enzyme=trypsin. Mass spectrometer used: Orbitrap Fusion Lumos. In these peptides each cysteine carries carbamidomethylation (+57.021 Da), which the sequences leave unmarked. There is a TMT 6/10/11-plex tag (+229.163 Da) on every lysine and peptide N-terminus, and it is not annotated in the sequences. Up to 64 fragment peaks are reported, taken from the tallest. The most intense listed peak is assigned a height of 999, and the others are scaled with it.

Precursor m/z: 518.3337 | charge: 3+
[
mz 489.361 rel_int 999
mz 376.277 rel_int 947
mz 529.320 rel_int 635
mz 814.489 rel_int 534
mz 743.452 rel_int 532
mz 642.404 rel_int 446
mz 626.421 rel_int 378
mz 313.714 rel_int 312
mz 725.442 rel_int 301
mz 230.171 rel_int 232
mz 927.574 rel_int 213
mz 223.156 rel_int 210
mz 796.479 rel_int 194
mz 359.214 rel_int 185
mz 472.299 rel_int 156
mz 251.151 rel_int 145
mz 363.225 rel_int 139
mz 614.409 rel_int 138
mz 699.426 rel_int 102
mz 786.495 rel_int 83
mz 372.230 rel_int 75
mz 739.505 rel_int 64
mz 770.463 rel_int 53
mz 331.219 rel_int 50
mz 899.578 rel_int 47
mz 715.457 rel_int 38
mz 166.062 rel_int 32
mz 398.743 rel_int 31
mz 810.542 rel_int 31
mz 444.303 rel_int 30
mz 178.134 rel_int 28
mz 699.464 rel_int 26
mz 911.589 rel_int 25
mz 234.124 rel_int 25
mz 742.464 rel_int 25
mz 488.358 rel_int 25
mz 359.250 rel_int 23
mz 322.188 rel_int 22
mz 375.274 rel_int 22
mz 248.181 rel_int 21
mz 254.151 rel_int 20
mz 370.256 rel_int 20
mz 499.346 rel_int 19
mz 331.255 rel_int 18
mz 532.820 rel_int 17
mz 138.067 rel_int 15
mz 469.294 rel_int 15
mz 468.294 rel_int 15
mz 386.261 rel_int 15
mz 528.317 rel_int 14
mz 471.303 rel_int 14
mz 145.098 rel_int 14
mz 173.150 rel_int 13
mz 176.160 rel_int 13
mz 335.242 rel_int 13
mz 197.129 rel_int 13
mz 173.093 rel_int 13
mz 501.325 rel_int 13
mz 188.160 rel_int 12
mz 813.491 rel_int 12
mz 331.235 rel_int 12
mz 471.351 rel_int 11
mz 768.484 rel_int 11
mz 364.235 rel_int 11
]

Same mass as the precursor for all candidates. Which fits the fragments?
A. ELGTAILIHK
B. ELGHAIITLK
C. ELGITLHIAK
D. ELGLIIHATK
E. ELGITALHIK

E. Matches (b and y ions) = 10 for A, 7 for B, 8 for C, 6 for D and 16 for E.

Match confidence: 99%
Fragment matches:
int(TA-CO): 145.098
int(TA): 173.093
int(LH-CO): 223.156
cleaved tag: 230.171
int(LH): 251.151
y3²⁺: 313.714
int(ALH): 322.188
a1: 331.219
b1: 359.214
y1-NH3: 359.250
int(LHI): 364.235
y4²⁺: 370.256
y1: 376.277
a2: 444.303
y2-H2O: 471.351
b2: 472.299
y2: 489.361
a3: 501.325
b3: 529.320
b8²⁺: 532.820
a4: 614.409
y3: 626.421
b4: 642.404
a5: 715.457
b5-H2O: 725.442
y4: 739.505
b5: 743.452
a6: 786.495
b6-H2O: 796.479
y5: 810.542
b6: 814.489
a7: 899.578
y6: 911.589
b7: 927.574